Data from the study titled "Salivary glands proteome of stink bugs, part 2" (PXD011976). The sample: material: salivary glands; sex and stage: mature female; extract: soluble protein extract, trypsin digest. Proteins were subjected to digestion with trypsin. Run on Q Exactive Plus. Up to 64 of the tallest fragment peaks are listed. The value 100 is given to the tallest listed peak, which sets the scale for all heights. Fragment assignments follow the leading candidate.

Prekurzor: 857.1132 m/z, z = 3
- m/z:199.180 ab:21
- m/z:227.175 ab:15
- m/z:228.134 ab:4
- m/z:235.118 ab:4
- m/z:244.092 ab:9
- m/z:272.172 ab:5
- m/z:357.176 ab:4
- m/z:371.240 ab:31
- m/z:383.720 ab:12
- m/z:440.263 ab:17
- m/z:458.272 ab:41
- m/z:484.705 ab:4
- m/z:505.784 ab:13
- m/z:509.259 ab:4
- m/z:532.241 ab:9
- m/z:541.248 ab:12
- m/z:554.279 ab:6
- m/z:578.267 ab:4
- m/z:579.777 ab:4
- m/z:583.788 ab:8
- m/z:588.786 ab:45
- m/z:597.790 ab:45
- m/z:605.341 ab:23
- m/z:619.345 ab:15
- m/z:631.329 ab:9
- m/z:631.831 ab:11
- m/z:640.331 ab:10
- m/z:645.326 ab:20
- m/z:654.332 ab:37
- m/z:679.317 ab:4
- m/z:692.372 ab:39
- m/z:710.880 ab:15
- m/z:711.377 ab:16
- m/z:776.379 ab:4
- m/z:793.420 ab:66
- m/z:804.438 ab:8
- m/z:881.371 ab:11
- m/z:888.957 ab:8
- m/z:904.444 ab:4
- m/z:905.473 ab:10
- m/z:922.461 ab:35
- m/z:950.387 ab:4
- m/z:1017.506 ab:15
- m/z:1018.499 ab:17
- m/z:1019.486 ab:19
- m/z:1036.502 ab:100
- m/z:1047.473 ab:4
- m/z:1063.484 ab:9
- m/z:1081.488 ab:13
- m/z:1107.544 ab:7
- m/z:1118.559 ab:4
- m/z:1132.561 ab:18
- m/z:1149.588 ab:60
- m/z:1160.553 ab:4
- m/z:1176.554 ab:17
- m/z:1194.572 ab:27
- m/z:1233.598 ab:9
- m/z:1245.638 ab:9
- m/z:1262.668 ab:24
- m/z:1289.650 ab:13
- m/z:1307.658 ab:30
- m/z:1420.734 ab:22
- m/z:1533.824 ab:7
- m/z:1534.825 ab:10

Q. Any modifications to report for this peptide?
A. Nope.

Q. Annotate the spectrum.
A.
199.180 a2
227.175 b2
228.134 internal-LN
235.118 internal-PH
244.092 internal-NE
357.176 internal-LNE
371.240 y3
440.263 y4-H2O
458.272 y4
554.279 b11(2+)
578.267 internal-PHQSGA
588.786 b12-H2O(2+)
597.790 b12(2+)
605.341 y5
645.326 b13-H2O(2+)
654.332 b13(2+)
692.372 y6
710.880 b14(2+)
711.377 b14(2+)+i
793.420 y7
804.438 b8
888.957 b17(2+)
904.444 y8-H2O
905.473 b9
922.461 y8
1018.499 y9-H2O
1019.486 y9-NH3
1036.502 y9
1107.544 b11
1132.561 y10-NH3
1149.588 y10
1176.554 b12-H2O
1194.572 b12
1245.638 y11-NH3
1262.668 y11
1289.650 b13-H2O
1307.658 b13
1420.734 b14
1533.824 b15
1534.825 b15+i

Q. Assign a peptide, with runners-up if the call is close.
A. LLPHQSGATSDSLLLNETSFSPVR
How sure: very strong, 99%
Alternative assignments: none

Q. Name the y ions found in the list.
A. y3, y4, y5, y6, y7, y8, y9, y10 and y11.

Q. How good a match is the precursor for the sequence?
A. Against the calculated m/z of 857.1134, the error is -0.2 ppm.

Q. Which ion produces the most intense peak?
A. Ion: y9. m/z: 1036.502. Corresponds to the last 9 residues (NETSFSPVR), charge 1+.

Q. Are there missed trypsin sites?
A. Missed cleavages: none.